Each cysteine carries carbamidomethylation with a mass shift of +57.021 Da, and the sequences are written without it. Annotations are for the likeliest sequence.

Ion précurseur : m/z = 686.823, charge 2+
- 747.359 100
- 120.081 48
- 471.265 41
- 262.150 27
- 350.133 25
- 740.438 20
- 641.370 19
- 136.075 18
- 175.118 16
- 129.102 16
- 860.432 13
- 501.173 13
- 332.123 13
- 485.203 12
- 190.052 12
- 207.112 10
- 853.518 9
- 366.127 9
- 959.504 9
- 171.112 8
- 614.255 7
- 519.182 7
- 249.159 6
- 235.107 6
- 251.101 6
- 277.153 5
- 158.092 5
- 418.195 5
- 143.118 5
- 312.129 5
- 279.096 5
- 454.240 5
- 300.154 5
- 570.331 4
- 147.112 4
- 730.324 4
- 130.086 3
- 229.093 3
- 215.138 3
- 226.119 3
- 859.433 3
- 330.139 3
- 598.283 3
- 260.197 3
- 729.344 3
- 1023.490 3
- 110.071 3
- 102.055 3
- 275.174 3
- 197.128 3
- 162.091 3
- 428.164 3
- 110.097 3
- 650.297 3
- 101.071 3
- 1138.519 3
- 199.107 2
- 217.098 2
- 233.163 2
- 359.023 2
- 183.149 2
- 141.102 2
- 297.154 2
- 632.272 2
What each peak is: 120.08 Imm-F, 136.08 Imm-Y, 158.09 y1-NH3, 171.11 int. PT-CO, 175.12 y1, 199.11 int. PT, 207.11 a2, 217.10 b2-H2O, 235.11 b2, 249.16 int. YL-CO, 251.10 int. DY-CO, 262.15 y2, 277.15 int. YL, 279.10 int. DY, 332.12 b3-H2O, 350.13 b3, 366.13 int. SDY, 650.30 y6, 729.34 y7-H2O, 730.32 y7-NH3, 747.36 y7, 860.43 y8, 1023.49 y9, 1138.52 y10
Top candidate: FSDYLPTATDSR 99%
PTMs: none
Formula: C60H89N15O22
Protein match: Gal83 protein (DASC09_027130, A0AAV5QKK1)
Position in protein: 217-228

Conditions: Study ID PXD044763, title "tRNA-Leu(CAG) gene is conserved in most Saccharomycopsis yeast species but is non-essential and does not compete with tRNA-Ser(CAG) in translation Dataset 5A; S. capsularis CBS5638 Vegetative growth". The specimen is from Saccharomycopsis capsularis. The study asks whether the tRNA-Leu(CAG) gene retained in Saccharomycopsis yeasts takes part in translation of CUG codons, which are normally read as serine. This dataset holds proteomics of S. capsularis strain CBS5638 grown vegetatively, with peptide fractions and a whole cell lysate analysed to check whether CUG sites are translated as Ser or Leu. Conditions of this sample: strain: CBS5638; material: cells; time: 3 days (vegetative growth); medium: YPD agar. Protein digestion was performed with trypsin. Acquisition instrument: Q Exactive. Processing: isotope clusters collapsed and converted to charge 1; other peaks left as measured.